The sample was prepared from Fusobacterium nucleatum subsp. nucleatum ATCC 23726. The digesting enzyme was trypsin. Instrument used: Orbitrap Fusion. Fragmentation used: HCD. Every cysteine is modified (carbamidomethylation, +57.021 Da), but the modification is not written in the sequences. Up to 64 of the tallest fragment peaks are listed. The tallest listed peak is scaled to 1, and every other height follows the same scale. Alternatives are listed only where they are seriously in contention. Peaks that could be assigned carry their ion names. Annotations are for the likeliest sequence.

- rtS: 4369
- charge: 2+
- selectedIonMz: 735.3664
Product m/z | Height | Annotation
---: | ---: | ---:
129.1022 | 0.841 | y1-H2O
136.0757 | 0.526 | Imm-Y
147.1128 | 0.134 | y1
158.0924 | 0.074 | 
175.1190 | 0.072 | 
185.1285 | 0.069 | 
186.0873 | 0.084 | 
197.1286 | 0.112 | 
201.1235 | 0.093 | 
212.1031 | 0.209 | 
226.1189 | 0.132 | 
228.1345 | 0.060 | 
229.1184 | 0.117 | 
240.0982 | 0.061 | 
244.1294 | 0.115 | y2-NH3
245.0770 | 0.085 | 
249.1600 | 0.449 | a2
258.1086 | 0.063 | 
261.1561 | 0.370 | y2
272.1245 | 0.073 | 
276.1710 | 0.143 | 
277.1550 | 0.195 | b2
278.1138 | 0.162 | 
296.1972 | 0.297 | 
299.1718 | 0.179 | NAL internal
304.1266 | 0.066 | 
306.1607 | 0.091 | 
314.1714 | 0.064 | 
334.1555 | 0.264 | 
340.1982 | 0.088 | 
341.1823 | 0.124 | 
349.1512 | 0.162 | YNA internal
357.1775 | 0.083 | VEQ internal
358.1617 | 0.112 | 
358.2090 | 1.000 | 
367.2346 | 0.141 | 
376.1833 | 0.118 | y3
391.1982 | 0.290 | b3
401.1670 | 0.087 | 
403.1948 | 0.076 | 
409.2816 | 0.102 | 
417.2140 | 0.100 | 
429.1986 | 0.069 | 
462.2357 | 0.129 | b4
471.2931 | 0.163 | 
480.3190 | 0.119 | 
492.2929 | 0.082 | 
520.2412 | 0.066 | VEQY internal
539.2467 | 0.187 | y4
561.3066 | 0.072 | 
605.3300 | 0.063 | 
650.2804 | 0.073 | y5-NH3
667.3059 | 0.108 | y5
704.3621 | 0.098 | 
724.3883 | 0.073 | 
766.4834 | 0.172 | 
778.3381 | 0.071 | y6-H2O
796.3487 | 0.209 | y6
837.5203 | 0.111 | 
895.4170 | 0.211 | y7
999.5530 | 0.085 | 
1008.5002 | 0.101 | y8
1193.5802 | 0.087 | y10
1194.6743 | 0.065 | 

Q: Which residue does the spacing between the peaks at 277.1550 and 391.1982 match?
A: Here the gap is 114.0432, a match for asparagine (N) with its residue mass of 114.0429.

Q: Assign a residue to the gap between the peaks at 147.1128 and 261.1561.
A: The match is asparagine (N): gap 114.0433, residue mass 114.0429.

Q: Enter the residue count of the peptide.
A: 12 amino acid residues.

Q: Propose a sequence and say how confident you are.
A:
#1 IYNALVEQYN[+0.9840]NK	0.98

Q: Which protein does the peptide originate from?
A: Protein translocase subunit SecA (secA, Q8RI93), residues 745 to 756.

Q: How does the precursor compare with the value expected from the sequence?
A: Calculated m/z: 735.3672; error: -1.1 ppm.

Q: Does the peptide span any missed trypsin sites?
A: There are none.